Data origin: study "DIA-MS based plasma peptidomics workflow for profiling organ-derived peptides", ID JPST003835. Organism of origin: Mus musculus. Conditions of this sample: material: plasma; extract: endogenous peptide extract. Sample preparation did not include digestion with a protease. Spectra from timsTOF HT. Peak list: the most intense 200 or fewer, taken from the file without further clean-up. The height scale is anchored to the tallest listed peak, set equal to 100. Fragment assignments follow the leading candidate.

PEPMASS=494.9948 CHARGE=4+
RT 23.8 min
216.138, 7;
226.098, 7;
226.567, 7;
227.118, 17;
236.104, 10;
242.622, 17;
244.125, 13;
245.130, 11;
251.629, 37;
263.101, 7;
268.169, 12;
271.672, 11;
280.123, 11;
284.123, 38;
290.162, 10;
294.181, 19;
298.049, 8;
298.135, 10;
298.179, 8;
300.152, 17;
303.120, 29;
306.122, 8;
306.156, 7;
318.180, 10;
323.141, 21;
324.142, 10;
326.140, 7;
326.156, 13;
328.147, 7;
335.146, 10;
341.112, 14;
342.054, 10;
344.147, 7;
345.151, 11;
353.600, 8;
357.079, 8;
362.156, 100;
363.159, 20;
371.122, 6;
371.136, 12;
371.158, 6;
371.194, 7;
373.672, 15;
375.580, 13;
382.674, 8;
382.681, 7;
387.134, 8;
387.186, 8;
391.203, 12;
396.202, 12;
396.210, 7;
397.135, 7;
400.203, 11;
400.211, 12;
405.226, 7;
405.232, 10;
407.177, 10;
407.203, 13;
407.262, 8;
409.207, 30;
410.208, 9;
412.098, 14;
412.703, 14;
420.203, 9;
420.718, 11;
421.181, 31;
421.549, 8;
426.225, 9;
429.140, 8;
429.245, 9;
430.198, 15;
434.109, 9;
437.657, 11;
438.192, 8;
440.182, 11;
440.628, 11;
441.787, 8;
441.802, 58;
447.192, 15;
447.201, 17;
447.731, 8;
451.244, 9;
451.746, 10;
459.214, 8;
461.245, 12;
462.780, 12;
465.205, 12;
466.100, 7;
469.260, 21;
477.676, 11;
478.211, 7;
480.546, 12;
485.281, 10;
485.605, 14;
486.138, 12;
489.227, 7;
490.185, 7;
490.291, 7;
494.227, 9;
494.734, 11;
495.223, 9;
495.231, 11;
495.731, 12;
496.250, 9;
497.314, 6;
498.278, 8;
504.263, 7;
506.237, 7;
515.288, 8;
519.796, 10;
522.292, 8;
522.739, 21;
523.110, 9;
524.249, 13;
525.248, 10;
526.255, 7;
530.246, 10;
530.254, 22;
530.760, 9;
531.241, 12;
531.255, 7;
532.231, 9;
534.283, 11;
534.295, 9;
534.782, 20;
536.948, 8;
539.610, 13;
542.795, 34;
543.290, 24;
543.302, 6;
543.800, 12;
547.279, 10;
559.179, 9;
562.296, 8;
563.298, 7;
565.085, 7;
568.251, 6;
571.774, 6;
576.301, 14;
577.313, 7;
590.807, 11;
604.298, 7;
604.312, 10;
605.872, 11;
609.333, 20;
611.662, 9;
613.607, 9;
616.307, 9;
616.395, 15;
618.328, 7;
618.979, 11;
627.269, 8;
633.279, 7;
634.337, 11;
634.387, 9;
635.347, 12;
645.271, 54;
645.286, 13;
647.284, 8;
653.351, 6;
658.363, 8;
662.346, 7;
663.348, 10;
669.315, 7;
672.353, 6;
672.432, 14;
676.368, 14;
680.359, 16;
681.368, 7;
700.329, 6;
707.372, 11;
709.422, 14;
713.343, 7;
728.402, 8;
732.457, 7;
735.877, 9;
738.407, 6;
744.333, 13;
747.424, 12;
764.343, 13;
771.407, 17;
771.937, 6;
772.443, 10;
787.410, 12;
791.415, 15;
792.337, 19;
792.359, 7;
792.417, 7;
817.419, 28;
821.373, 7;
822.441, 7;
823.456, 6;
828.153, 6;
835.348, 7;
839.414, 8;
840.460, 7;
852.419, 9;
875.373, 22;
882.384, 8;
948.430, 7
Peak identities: 362.156 [b3], 645.271 [b6], 284.123 [internal-PAD], 542.795 [y10^2], 421.181 [internal-HPAD], 409.207 [y3], 817.419 [y7], 875.373 [b8-H2O], 323.141 [b6^2], 363.159 [b3 isotope], 294.181 [y2], 792.337 [b7], 447.201 [b8^2], 680.359 [y6], 764.343 [a7], 531.241 [b10^2], 400.211 [y7-H2O^2], 534.283 [y10-NH3^2], 530.246 [b5], 410.208 [y3 isotope], 387.186 [internal-ASLD], 627.269 [b6-H2O], 522.292 [y4], 438.192 [b8-H2O^2], 459.214 [b4], 306.156 [internal-HPA], 681.368 [y6 isotope], 405.226 [internal-PAVH], 662.346 [y6-H2O], 344.147 [b3-H2O], 543.302 [y10^2 isotope], 571.774 [b11-H2O^2]
Best match: SHHPADFTPAVHASLDKF - 99%
Mass error: -2.0 ppm
Bonds covered: 12 of 17
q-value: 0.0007
Order not fixed by the main ion series: S1-H3, P9-A10, A13-S14, K17-F18